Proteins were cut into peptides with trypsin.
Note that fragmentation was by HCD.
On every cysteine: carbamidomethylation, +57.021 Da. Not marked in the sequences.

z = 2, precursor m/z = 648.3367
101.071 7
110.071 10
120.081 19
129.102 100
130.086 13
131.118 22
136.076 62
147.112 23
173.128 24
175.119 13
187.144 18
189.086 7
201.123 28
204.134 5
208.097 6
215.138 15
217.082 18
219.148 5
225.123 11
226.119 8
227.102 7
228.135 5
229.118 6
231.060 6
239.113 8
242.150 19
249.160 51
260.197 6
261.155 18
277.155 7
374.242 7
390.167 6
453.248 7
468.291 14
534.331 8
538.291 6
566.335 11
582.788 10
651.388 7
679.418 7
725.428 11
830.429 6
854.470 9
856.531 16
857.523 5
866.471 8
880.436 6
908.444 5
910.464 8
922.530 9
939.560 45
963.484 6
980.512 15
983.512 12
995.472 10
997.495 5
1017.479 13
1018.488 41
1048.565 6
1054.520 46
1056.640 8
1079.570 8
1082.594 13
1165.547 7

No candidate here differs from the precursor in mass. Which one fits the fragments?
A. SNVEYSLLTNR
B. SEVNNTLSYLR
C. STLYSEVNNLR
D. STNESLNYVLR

Chosen: B (SEVNNTLSYLR).

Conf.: high, 90%
Not ruled out: LQGSFNPEYIK | very low, 5%
Labelled peaks, taking the likeliest candidate:
y1: 175.119
y4: 538.291
y5: 651.388
y7: 866.471
y8: 980.512
y9: 1079.570
b2: 217.082
y8-NH3: 963.484
a2: 189.086
imm. Y: 136.076